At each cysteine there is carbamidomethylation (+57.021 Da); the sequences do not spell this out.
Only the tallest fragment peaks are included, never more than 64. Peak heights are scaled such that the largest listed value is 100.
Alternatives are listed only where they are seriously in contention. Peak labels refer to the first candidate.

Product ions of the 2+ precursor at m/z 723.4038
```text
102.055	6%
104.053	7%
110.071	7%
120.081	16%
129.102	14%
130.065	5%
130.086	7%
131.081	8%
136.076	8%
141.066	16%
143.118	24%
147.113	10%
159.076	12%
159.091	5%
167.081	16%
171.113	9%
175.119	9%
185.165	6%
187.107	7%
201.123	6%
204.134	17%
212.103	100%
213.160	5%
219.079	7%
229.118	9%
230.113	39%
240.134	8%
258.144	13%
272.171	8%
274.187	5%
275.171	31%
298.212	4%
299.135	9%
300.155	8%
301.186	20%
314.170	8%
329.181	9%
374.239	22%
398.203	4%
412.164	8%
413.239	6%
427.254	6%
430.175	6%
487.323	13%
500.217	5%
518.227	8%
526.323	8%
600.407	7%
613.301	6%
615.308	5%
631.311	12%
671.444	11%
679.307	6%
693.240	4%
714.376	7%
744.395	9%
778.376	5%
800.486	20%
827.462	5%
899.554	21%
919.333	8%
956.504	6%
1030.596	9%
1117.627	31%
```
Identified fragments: 102.055 [Imm-E] | 104.053 [Imm-M] | 129.102 [y1-H2O] | 130.086 [y1-NH3] | 131.081 [a2] | 141.066 [b2-H2O] | 143.118 [AV-CO internal] | 147.113 [y1] | 159.076 [b2] | 171.113 [AV internal] | 185.165 [LV-CO internal] | 187.107 [y2-NH3] | 201.123 [VE-CO internal] | 204.134 [y2] | 212.103 [b3-H2O] | 213.160 [LV internal] | 219.079 [SM internal] | 229.118 [VE internal] | 230.113 [b3] | 258.144 [y3-NH3] | 275.171 [y3] | 298.212 [ALL internal] | 300.155 [VEA internal] | 301.186 [a4] | 314.170 [EAL internal] | 329.181 [b4] | 374.239 [y4] | 398.203 [b5-H2O] | 413.239 [VEAL internal] | 427.254 [EALL internal] | 487.323 [y5] | 600.407 [y6] | 671.444 [y7] | 800.486 [y8] | 899.554 [y9] | 1030.596 [y10] | 1117.627 [y11]
Top candidate: ASAVSMVEALLVAGK, 99%
PTMs: none | Elemental formula: C63H112N16O20S | Calculated monoisotopic mass: 1444.7960 Da | Mass error: -2.0 ppm | Share of listed intensity explained: 73% | Bond coverage: 13 of 14 | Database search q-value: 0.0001 | Precursor neutral mass: 1444.793 Da | Order not fixed by the main ion series: A1-S2

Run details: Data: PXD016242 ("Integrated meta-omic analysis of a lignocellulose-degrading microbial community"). Conditions of this sample: organism: SEM1b microbial consortium (Ruminiclostridium thermocellum, Coprothermobacter proteolyticus, Methanothermobacter thermautotrophicus and others); material: cells from culture; medium: spruce cellulose medium; time: 13 h. Proteolysis: trypsin. The mass spectrometer used was Q Exactive, with HCD as the fragmentation method.